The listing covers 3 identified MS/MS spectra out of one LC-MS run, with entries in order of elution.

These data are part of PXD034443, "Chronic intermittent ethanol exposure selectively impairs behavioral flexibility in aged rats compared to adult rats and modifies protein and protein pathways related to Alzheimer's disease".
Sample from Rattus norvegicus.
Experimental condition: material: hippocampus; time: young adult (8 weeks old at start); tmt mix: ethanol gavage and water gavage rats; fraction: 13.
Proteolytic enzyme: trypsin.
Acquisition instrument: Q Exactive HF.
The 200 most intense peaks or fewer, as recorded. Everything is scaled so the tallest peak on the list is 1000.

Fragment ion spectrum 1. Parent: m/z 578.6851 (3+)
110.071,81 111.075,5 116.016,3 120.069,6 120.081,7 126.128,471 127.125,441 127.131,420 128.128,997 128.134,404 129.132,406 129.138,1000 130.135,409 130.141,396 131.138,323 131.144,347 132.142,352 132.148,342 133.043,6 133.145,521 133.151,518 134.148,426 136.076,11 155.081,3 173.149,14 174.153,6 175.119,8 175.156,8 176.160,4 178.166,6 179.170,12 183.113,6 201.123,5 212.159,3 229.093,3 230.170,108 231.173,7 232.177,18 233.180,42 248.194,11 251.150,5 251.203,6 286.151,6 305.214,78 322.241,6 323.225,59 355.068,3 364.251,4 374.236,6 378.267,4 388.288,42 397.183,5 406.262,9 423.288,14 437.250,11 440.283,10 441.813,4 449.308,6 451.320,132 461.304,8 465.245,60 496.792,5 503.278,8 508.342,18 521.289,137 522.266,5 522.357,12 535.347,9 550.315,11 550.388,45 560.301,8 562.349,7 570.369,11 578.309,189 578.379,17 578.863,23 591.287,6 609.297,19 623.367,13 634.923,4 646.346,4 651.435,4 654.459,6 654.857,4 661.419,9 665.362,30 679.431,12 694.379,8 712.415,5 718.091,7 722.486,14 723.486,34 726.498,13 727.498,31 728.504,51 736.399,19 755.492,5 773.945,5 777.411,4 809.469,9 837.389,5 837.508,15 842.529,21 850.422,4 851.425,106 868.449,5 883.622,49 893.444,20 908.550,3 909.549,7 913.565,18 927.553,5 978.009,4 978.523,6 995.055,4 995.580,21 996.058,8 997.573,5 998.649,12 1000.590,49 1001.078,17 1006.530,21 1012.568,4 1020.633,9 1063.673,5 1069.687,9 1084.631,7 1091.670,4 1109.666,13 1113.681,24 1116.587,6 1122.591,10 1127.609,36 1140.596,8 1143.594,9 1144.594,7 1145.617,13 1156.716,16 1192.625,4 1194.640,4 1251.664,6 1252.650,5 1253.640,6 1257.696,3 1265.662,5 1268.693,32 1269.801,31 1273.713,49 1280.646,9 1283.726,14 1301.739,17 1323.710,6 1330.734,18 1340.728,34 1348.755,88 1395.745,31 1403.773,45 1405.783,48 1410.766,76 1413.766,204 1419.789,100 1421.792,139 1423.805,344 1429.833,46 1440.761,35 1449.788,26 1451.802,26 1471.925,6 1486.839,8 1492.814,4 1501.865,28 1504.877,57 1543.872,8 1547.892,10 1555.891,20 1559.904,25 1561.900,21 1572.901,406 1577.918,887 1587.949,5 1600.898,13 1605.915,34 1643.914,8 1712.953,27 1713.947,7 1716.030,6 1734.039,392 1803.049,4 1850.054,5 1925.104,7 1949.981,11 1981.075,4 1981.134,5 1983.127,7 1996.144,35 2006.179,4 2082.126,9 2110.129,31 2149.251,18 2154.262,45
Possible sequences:
1) [TMTpro]-C[Carbamidomethyl]LSADK[TMTpro]K[TMTpro] - 85%
Modifications: a TMTpro tag on the N-terminus, carbamidomethylation on C1, a TMTpro tag on K6 and a TMTpro tag on K7
Error: +0.4 ppm
Matched intensity: 64%
Bond coverage: 6 of 6
Marked peaks:
  451.320 y1 +K[TMTpro]
  883.622 y2 +K[TMTpro]
  998.649 y3 +D
  1069.687 y4 +A
  535.347 y4++
  1156.716 y5 +S
  1269.801 y6 +L
  465.245 b1 +[TMTpro]-C[Carbamidomethyl]
  665.362 b3 +LS
  736.399 b4 +A
  851.425 b5 +D
  1283.726 b6 +K[TMTpro]
  437.250 a1
  1734.039 prec
  133.043 imm C(cam)
  305.214 cleaved tag
  126.128 reporter
  127.125 reporter
  127.131 reporter
  128.128 reporter
  128.134 reporter
  129.132 reporter
  129.138 reporter
  130.135 reporter
  130.141 reporter
  131.138 reporter
  131.144 reporter
  132.142 reporter
  132.148 reporter
  133.145 reporter
  133.151 reporter
  134.148 reporter

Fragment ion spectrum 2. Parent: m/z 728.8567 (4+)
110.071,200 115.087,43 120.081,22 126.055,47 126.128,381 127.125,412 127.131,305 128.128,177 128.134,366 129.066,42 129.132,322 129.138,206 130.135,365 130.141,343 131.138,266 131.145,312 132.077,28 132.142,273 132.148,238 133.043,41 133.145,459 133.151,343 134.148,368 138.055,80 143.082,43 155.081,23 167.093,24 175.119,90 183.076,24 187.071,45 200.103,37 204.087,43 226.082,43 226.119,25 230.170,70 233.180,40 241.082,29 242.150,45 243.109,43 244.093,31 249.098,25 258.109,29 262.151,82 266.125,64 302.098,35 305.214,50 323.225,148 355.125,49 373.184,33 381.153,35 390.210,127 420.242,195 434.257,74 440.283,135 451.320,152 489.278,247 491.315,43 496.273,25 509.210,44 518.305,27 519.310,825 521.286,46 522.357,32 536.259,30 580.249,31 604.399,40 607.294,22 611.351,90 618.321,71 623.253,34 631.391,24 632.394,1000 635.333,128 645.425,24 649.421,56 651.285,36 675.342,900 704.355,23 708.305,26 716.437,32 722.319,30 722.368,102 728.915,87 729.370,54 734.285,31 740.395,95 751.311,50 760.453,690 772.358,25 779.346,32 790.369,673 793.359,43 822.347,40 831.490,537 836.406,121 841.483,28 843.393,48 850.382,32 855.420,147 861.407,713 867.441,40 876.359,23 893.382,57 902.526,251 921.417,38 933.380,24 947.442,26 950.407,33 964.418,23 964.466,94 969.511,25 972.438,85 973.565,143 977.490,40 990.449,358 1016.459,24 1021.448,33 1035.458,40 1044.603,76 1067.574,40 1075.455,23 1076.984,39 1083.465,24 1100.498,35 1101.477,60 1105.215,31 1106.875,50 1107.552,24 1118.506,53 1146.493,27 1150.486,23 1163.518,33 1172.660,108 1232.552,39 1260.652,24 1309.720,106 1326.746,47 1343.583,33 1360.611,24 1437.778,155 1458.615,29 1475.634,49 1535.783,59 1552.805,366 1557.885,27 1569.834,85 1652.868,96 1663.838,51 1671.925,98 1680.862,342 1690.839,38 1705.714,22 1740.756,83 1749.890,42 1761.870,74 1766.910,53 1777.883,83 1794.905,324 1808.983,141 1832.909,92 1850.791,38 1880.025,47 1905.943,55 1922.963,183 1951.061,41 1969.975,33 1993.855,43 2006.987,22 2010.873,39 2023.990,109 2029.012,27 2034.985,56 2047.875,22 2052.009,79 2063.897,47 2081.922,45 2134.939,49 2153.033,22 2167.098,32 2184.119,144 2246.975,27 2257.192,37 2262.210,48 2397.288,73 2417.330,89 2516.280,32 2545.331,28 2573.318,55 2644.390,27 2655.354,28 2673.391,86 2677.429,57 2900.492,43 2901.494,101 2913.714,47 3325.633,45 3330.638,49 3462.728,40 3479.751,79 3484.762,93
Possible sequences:
1) [TMTpro]-DVLQAAAAQHQDQNQEAN[Deamidated]GEVQSR - 99%
Modifications: a TMTpro tag on the N-terminus and deamidation on N18
Error: -0.1 ppm
Matched intensity: 73%
Bond coverage: 23 of 23
Marked peaks:
  175.119 y1 +R
  262.151 y2 +S
  390.210 y3 +Q
  489.278 y4 +V
  618.321 y5 +E
  675.342 y6 +G
  790.369 y7 +N[Deamidated]
  861.407 y8 +A
  990.449 y9 +E
  1118.506 y10 +Q
  1232.552 y11 +N
  1360.611 y12 +Q
  1475.634 y13 +D
  1740.756 y15 +HQ
  2010.873 y18 +AAQ
  2081.922 y19 +A
  1076.984 y20++ +A
  420.242 b1 +[TMTpro]-D
  519.310 b2 +V
  632.394 b3 +L
  760.453 b4 +Q
  831.490 b5 +A
  902.526 b6 +A
  973.565 b7 +A
  1044.603 b8 +A
  1172.660 b9 +Q
  1309.720 b10 +H
  1437.778 b11 +Q
  1552.805 b12 +D
  1680.862 b13 +Q
  1794.905 b14 +N
  1922.963 b15 +Q
  2052.009 b16 +E
  373.184 y3-NH3
  772.358 y7-H2O
  843.393 y8-H2O
  972.438 y9-H2O
  1100.498 y10-H2O
  1101.477 y10-NH3
  1343.583 y12-NH3
  1458.615 y13-NH3
  1850.791 y16-H2O
  1993.855 y18-NH3
  2063.897 y19-H2O
  2134.939 y20-H2O
  1535.783 b12-NH3
  1663.838 b13-NH3
  1777.883 b14-NH3
  1905.943 b15-NH3
  2034.985 b16-NH3
  491.315 a2
  604.399 a3
  1652.868 a13
  1766.910 a14
  115.087 AA-CO internal
  143.082 AA internal
  187.071 AN[Deamidated] internal
  200.103 QA internal
  242.150 LQ internal
  243.109 QN internal
  244.093 QD internal
  258.109 QE internal
  266.125 QH internal
  302.098 N[Deamidated]GE internal
  381.153 HQD internal
  509.210 QHQD internal
  110.071 imm H
  305.214 cleaved tag
  126.128 reporter
  127.125 reporter
  127.131 reporter
  128.128 reporter
  128.134 reporter
  129.132 reporter
  129.138 reporter
  130.135 reporter
  130.141 reporter
  131.138 reporter
  131.145 reporter
  132.142 reporter
  132.148 reporter
  133.145 reporter
  133.151 reporter
  134.148 reporter

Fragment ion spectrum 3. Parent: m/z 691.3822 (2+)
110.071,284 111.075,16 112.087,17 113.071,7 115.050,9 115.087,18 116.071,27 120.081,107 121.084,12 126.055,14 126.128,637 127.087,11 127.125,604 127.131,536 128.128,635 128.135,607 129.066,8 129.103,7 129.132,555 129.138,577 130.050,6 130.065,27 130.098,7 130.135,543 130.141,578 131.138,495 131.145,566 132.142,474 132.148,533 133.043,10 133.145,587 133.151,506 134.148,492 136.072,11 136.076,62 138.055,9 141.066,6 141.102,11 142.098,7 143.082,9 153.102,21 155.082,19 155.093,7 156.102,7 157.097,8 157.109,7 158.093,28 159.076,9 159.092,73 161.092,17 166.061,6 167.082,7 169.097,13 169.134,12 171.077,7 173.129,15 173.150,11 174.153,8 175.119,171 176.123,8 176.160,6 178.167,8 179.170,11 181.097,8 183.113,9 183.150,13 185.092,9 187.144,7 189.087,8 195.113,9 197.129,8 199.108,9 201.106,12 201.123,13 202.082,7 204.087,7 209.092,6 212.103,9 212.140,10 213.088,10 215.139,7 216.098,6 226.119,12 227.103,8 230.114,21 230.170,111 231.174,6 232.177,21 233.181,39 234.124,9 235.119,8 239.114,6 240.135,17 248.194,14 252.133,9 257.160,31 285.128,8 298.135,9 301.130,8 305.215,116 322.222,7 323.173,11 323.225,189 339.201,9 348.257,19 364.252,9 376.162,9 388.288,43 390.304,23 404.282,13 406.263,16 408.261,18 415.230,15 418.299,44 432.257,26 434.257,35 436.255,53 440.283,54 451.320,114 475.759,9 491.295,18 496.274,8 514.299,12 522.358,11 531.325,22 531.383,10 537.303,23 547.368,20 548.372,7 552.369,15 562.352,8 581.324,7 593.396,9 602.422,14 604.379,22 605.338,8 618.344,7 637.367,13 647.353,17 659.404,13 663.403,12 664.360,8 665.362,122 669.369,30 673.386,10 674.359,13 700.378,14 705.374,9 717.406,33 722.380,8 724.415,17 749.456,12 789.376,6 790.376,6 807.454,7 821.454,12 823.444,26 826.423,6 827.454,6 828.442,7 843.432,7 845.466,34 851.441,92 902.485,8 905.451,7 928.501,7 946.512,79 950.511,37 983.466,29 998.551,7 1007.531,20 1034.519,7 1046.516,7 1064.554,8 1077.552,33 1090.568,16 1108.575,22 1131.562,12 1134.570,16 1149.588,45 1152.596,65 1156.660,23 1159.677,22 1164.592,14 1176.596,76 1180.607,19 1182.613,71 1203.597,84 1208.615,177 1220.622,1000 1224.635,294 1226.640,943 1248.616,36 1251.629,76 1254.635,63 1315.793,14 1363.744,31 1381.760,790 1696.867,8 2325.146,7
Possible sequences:
1) [TMTpro]-MTQWVGTVR - 90%
Modifications: a TMTpro tag on the N-terminus
Error: -0.7 ppm
Matched intensity: 66%
Bond coverage: 8 of 8
Marked peaks:
  175.119 y1 +R
  432.257 y4 +GTV
  531.325 y5 +V
  717.406 y6 +W
  845.466 y7 +Q
  946.512 y8 +T
  436.255 b1 +[TMTpro]-M
  537.303 b2 +T
  665.362 b3 +Q
  851.441 b4 +W
  950.511 b5 +V
  1007.531 b6 +G
  1108.575 b7 +T
  157.109 y1-H2O
  158.093 y1-NH3
  257.160 y2-NH3
  415.230 y4-NH3
  514.299 y5-NH3
  700.378 y6-NH3
  827.454 y7-H2O
  828.442 y7-NH3
  928.501 y8-H2O
  647.353 b3-H2O
  1090.568 b7-H2O
  408.261 a1
  637.367 a3
  823.444 a4
  1381.760 prec
  112.087 imm R-NH3
  159.092 imm W
  305.215 cleaved tag
  126.128 reporter
  127.125 reporter
  127.131 reporter
  128.128 reporter
  128.135 reporter
  129.132 reporter
  129.138 reporter
  130.135 reporter
  130.141 reporter
  131.138 reporter
  131.145 reporter
  132.142 reporter
  132.148 reporter
  133.145 reporter
  133.151 reporter
  134.148 reporter
  176.123 y1 iso1